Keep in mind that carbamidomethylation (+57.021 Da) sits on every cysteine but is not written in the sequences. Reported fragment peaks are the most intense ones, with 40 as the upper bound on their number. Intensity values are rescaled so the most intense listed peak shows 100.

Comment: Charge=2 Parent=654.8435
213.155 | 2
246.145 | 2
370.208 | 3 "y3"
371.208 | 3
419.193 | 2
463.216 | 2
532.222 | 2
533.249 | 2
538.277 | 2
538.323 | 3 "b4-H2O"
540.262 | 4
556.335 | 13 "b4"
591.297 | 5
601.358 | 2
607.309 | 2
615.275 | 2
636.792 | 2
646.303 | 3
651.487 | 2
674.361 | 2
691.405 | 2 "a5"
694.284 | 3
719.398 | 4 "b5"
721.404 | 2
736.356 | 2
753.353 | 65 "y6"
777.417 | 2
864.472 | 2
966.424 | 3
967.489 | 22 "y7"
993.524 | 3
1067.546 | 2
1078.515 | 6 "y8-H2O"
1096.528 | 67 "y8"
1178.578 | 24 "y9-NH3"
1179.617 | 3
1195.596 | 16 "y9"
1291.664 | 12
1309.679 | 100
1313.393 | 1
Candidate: IVEK[hydroxyisobutyryl]YGYTHL
Certainty: 90%
Modifications: hydroxyisobutyrylation on K4 | Calculated mass: 1307.6762 Da | Mass error: -2.8 ppm | Cleavages seen: 6 of 9 | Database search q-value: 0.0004 | Protein match: UMP-CMP kinase (Cmpk1, Q9DBP5) | Protein positions: 23-32 | Specificity: one end was not made by the enzyme

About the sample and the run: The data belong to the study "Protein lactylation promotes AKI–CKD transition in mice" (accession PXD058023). Organism: Mus musculus. Recorded for this sample: material: kidney. Digestion: trypsin. Data were collected on timsTOF Pro. Fragment peaks have been charge-reduced to 1+ wherever their charge could be determined.